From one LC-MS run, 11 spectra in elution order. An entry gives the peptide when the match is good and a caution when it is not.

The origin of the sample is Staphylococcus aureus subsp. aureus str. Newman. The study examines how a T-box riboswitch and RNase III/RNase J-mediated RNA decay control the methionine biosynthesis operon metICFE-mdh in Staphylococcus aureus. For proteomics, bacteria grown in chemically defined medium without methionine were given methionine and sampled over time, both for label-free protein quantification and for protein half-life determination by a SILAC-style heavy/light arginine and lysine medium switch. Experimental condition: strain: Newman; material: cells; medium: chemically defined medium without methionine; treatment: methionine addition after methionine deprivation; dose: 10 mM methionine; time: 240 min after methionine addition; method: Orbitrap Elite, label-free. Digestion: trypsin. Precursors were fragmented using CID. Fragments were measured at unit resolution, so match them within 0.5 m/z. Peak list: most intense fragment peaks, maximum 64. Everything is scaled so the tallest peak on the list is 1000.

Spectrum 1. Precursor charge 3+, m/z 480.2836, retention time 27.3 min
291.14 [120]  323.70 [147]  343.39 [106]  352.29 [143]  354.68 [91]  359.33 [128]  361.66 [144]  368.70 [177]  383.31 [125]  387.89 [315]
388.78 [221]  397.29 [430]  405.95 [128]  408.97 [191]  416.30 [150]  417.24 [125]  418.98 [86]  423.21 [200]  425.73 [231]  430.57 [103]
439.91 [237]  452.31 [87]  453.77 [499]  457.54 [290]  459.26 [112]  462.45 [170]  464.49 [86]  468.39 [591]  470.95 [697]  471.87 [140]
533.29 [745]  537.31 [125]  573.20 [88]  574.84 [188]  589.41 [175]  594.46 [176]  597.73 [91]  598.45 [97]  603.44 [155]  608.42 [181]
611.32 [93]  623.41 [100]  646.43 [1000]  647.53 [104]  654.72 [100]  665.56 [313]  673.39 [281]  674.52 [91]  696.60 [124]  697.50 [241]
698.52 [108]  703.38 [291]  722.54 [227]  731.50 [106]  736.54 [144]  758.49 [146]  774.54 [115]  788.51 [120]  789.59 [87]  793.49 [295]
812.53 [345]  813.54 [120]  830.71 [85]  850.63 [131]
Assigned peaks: no assignments
Possible peptides: no confident match
Observed mass: 1437.829 Da

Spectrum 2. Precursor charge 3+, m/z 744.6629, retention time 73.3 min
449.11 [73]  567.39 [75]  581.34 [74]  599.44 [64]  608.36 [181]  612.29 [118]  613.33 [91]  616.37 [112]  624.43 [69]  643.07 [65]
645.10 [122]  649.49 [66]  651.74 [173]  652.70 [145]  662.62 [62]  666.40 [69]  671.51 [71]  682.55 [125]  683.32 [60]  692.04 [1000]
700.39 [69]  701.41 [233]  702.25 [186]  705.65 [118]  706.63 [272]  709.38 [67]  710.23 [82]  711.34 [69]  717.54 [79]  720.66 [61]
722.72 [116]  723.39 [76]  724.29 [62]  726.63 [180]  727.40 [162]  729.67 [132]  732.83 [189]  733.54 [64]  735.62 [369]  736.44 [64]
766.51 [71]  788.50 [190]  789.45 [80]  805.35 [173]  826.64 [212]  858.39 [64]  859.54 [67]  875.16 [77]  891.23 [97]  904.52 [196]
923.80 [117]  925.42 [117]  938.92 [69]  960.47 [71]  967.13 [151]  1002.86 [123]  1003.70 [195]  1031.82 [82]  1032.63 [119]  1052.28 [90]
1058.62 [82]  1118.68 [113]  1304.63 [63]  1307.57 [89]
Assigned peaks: y5 701.41, y6 788.50, y7 925.42, y10^2 599.44, y11^2 643.07, y12^2 671.51, y14^2 826.64, y15^2 923.80, y16^2 967.13, y18^3 706.63, b5 581.34, b12 1307.57, b13^2 722.72, b14^2 766.51, y16^3 or b12-H2O^2 645.10, b7 or b16^2 891.23, y6+i 789.45
Possible peptides:
- DALSH(cam)YFGSSGQHSSYFER (80%)
- (cam)-DALSHYFGSSGQHSSYFER (5%)
The fragments leave the site open.
Protein's organism: Staphylococcus aureus
Observed mass: 2230.967 Da

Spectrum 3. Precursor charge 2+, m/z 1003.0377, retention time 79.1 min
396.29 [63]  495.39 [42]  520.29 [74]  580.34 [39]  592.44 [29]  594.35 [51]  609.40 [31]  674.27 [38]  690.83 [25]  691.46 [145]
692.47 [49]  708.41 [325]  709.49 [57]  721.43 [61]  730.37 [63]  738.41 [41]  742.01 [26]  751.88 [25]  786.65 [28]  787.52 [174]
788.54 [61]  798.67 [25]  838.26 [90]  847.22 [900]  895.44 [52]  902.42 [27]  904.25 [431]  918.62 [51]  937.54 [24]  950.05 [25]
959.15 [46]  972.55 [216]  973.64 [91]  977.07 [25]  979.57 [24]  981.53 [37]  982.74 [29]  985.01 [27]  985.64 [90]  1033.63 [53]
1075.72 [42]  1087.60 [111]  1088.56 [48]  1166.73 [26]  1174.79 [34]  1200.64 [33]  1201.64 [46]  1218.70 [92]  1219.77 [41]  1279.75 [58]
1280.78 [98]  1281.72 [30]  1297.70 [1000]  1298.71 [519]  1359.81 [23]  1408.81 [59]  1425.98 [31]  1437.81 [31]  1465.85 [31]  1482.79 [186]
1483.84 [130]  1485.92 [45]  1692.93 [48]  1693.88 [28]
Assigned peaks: no assignments
Possible peptides: no peptide assigned
Observed mass: 2004.061 Da

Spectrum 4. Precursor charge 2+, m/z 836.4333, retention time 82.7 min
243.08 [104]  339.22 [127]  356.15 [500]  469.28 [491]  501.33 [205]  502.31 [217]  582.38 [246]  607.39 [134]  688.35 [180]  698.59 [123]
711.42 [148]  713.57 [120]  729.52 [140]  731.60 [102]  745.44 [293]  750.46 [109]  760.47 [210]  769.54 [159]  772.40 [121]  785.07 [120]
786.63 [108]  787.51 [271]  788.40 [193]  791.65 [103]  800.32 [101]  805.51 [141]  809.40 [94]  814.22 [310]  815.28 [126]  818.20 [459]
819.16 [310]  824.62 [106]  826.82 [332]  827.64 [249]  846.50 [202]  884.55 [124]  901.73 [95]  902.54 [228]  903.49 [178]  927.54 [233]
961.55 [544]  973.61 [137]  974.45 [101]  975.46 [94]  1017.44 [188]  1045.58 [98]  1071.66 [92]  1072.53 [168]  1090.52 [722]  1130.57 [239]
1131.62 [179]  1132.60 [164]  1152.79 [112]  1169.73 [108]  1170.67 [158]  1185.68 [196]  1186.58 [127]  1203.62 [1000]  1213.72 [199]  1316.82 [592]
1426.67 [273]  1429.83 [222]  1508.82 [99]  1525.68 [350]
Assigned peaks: y6 688.35, y7 745.44, y8 846.50, y9 961.55, y10 1090.52, y11 1203.62, y12 1316.82, y13 1429.83, b2 243.08, b3 356.15, b4 469.28, b5 582.38, b6 711.42, b8 927.54, b11 1213.72, b13 1426.67, b14 1525.68, y10-H2O 1072.53, b3-NH3 339.22, b7-NH3 809.40, b14-NH3 1508.82, y11-H2O or a11 1185.68
Possible peptides:
- (cam)-NALIIEDTGDNNVVK (90%)
Mods: carbamidomethylation on the N-terminus
Error: +2.7 ppm
Matched intensity: 50%
Protein's organism: Staphylococcus aureus
Observed mass: 1670.852 Da

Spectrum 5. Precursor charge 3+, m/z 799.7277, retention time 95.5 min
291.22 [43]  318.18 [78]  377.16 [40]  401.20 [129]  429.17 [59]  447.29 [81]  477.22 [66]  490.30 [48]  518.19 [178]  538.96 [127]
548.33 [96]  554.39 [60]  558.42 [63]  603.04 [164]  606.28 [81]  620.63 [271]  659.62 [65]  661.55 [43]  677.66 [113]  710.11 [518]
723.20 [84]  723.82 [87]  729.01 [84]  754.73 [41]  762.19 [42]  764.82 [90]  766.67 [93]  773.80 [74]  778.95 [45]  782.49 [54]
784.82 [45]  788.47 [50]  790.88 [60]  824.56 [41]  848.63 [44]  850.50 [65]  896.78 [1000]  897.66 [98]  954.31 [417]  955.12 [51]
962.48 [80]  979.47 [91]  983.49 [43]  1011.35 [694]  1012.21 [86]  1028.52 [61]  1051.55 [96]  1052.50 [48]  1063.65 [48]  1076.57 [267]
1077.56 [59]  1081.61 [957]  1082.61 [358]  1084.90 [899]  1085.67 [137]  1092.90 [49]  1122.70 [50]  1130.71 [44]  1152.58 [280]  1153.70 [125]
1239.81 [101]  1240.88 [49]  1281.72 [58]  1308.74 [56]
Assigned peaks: y5 558.42, y7 850.50, y9 1076.57, y9^2 538.96, y10^2 603.04, y11^2 659.62, y13^2 766.67, y15^2 896.78, y16^2 954.31, y17^2 1011.35, y18^2 1084.90, y18^3 723.82, b3 377.16, b5 606.28, b11^2 661.55, y12^2 or b12^2 710.11, y8-NH3 or b8-NH3 962.48, y8 or b8 979.47, y9+i 1077.56
Possible peptides:
- (cam)-GDFNDPYITLKPEYEAAQIR (50%)
- GD(cam)FNDPYITLKPEYEAAQIR (15%)
The fragments leave the site open.
Observed mass: 2396.161 Da

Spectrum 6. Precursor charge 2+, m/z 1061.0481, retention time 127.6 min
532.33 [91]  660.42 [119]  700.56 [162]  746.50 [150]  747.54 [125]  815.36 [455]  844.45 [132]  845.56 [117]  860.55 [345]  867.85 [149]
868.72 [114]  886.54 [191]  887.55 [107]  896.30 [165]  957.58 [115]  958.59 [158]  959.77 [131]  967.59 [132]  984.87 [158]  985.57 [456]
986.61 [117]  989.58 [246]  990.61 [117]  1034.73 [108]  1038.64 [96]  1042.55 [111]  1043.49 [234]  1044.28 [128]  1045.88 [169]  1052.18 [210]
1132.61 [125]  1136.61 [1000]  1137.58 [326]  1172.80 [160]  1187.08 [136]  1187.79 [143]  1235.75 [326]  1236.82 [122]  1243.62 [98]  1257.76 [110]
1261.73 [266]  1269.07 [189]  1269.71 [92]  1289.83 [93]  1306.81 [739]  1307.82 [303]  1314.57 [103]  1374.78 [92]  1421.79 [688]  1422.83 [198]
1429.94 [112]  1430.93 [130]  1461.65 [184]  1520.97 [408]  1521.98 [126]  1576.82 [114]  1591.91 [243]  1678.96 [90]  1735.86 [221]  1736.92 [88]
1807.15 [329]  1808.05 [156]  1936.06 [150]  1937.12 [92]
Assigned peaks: y5 532.33, y6 660.42, y8 860.55, y9 989.58, y10 1136.61, y11 1235.75, y12 1306.81, y13 1421.79, y14 1520.97, y15 1591.91, y16 1678.96, y17 1735.86, y18 1807.15, y19 1936.06, b7 700.56, b8 815.36, b9 886.54, b10 985.57, b11 1132.61, b12 1261.73, b14 1461.65, b10-H2O 967.59, b12-H2O 1243.62, a10 957.58, precursor-H2O^2 1052.18, b9+i 887.55, b10+i 986.61, y9+i 990.61, y10+i 1137.58, y11+i 1236.82, y12+i 1307.82, y13+i 1422.83, y14+i 1521.98, y17+i 1736.92, y18+i 1808.05, y19+i 1937.12
Possible peptides:
- (cam)-KEAGSAVDAVFESIQNSLAK (70%)
- K(cam)EAGSAVDAVFESIQNSLAK (15%)
The fragments leave the site open.
Protein's organism: Staphylococcus aureus
Observed mass: 2120.082 Da

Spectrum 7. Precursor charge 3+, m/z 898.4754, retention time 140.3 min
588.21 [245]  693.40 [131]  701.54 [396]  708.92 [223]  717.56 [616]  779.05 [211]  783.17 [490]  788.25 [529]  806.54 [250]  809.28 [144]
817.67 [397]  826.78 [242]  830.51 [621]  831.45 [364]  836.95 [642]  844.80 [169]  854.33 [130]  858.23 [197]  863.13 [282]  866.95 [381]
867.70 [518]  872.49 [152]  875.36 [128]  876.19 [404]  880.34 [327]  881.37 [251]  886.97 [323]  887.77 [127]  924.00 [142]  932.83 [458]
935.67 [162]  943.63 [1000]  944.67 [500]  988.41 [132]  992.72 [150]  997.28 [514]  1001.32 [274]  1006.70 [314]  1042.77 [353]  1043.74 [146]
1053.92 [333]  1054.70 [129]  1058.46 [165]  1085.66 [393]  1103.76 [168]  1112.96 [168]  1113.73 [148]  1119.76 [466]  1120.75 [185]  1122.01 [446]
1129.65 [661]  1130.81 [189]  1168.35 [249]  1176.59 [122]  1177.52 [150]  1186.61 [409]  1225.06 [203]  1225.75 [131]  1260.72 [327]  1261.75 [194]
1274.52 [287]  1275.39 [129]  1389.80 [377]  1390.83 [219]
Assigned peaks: y6 701.54, y7 830.51, y8 943.63, y9 1042.77, y10 1129.65, y11 1260.72, y12 1389.80, y13^2 788.25, y14^2 844.80, y15^2 880.34, y17^2 1001.32, y19^2 1122.01, y20^2 1186.61, y21^3 836.95, b6 693.40, b7 806.54, b9 1006.70, b10 1119.76, b12^2 717.56, b13^2 783.17, b14^2 826.78, b15^2 876.19, b16^2 932.83, b17^2 997.28, b18^2 1053.92, b20^2 1168.35, b22^2 1274.52, b8 or y16-H2O^2 935.67, y7+i 831.45, y9+i 1043.74, b10+i 1120.75, y10+i 1130.81, y11+i 1261.75, y12+i 1390.83
Possible peptides:
- ANHEQIIEAIK(cam)EMSVLELNDLVK (60%)
- ANHEQIIEAIKE(cam)MSVLELNDLVK (10%)
The fragments leave the site open.
Observed mass: 2692.404 Da

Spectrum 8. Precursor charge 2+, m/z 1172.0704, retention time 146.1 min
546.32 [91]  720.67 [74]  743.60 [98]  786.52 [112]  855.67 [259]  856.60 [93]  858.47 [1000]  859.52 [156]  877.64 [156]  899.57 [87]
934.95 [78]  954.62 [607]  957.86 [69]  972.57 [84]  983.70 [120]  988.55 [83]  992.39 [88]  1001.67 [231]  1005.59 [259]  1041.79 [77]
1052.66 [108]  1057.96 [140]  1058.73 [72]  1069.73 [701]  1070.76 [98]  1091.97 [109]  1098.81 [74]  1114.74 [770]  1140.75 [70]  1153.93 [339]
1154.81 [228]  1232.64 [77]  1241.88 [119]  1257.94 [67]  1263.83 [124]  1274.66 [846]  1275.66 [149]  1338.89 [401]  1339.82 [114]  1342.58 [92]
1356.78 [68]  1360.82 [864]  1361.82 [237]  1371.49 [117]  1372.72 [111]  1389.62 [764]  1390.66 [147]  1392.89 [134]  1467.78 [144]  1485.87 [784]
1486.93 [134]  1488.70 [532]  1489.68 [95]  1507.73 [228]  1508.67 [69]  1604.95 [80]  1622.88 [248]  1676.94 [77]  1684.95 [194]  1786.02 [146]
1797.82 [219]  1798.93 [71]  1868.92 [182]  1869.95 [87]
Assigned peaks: no assignments
Possible peptides: unassigned
Observed mass: 2342.126 Da

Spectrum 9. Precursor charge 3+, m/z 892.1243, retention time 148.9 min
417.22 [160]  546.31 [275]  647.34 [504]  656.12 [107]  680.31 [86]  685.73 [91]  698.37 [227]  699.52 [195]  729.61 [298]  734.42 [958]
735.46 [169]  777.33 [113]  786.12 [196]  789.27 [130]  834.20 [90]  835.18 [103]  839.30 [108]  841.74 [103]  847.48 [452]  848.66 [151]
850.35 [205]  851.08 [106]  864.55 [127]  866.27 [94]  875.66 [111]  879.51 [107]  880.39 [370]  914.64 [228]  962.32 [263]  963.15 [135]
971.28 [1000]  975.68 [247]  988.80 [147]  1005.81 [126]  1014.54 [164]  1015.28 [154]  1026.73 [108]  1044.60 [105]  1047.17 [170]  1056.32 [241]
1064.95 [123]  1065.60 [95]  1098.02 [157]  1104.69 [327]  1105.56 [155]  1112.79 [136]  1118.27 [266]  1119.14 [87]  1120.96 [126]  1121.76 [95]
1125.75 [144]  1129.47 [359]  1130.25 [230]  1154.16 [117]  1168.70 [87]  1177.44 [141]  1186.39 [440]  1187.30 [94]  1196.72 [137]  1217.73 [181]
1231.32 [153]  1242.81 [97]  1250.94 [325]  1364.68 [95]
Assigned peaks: y3 417.22, y4 546.31, y5 647.34, y6 734.42, y7 847.48, y8 975.68, y9 1104.69, y10 1217.73, y11 1364.68, y17^2 988.80, b9 1026.73, b10 1125.75, b11 1196.72, b12^2 656.12, b13^2 729.61, b14^2 786.12, b15^2 850.35, b16^2 914.64, b17^2 971.28, b18^2 1014.54, b21^2 1186.39, b22^2 1250.94, b8-H2O 879.51, b18-H2O^2 1005.81, b19-H2O^2 1056.32, y6+i 735.46, y7+i 848.66, y9+i 1105.56
Possible peptides:
- VK(cm)NGLEPTEVANFLEQLSTEIER (65%)
Observed mass: 2673.351 Da

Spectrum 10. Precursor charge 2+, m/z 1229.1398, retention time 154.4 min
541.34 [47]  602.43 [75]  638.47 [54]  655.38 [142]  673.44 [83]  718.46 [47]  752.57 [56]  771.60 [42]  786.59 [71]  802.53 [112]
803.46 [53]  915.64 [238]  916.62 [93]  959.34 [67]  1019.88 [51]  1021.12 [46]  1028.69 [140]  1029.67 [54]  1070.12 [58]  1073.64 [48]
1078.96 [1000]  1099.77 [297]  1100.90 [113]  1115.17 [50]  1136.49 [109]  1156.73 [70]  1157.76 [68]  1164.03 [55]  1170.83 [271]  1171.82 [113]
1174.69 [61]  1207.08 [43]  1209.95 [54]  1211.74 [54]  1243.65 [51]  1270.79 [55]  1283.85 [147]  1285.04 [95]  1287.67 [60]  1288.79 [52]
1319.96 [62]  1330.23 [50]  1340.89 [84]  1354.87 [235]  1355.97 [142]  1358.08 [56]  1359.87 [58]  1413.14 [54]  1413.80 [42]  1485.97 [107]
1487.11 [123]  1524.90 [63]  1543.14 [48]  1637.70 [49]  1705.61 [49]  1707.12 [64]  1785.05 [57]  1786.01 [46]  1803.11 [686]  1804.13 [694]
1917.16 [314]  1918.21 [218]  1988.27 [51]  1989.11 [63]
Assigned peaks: y6 602.43, y7 673.44, y8 802.53, y9 915.64, y10 1028.69, y11 1099.77, y12 1170.83, y13 1283.85, y14 1354.87, y17 1803.11, y18 1917.16, y18^2 959.34, y19 1988.27, y21^2 1078.96, y22^2 1136.49, b6 541.34, b7 655.38, b8 752.57, b11 1174.69, b12 1287.67, b7-NH3 638.47, b11-H2O 1156.73, b12-NH3 1270.79, y8+i 803.46, y9+i 916.62, y10+i 1029.67, y11+i 1100.90, y12+i 1171.82, y13+i 1285.04, b12+i 1288.79, y14+i 1355.97, y17+i 1804.13, y18+i 1918.21, y19+i 1989.11
Possible peptides:
- SVDPAANPYM(cam)ALAAILEAGLDGIK (50%)
Observed mass: 2456.265 Da

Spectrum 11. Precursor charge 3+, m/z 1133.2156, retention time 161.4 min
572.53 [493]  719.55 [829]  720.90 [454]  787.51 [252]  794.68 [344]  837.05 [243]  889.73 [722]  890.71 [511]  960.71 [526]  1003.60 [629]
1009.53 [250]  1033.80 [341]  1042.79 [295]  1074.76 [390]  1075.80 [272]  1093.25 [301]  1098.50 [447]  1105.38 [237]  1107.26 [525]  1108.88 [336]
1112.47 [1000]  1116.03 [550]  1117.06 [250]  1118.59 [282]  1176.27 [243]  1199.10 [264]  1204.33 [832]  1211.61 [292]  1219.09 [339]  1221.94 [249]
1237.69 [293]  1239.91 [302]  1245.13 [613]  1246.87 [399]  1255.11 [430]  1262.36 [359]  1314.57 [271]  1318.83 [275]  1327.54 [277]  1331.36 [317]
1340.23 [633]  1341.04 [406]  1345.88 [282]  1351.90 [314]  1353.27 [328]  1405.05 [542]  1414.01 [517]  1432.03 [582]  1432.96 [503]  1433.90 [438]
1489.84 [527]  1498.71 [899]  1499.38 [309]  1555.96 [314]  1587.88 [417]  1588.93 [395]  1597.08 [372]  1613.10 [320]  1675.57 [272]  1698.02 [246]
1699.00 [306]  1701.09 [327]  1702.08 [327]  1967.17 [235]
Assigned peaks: y5 572.53, y6 719.55, y8 889.73, y9 960.71, y10 1074.76, y12 1318.83, y14 1597.08, y15 1698.02, y18 1967.17, y22^2 1199.10, b15 1587.88, b15^2 794.68, b16 1701.09, b23^2 1255.11, b25^2 1340.23, b26^2 1414.01, b28^2 1498.71, b29^2 1555.96, y8+i 890.71, y10+i 1075.80, b15+i 1588.93, y15+i 1699.00, b16+i 1702.08
Possible peptides:
- FHTDVMGDVTTNIGVITYDN(deam)ENAGLFGINLR (50%)
- FHTDVMGDVTTNIGVITYDNEN(deam)AGLFGINLR (40%)
The fragments leave the site open.
Protein's organism: Staphylococcus aureus
Observed mass: 3396.625 Da